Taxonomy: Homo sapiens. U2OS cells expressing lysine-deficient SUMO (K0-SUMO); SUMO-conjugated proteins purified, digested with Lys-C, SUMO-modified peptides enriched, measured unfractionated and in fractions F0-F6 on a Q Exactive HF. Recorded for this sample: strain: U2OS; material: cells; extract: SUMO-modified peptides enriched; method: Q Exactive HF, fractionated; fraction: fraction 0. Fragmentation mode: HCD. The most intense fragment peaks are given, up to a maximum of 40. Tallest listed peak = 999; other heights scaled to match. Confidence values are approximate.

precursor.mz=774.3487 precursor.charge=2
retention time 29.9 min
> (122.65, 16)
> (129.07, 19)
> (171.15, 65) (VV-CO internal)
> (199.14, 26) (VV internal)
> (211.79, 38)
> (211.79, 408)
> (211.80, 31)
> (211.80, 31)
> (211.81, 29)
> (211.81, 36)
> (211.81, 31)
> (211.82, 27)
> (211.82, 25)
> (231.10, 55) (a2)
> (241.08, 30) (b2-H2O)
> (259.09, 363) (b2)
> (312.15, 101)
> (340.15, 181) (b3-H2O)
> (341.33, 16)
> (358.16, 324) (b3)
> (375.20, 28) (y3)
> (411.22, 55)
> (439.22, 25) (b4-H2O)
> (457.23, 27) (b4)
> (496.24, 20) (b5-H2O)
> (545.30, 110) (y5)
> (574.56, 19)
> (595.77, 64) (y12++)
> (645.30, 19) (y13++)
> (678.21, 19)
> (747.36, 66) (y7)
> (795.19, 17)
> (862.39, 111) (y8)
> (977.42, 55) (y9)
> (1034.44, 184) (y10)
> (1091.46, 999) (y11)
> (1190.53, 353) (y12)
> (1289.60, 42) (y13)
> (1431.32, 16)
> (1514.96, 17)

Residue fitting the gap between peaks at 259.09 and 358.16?
The residue mass of valine (V) is 99.07, which matches the gap of 99.07.

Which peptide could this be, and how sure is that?
EEVVGGDDSDGLRAE
Certainty: confident

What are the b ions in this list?
b2, b3 and b4.

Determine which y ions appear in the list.
y3, y5, y7, y8, y9, y10, y11, y12 and y13.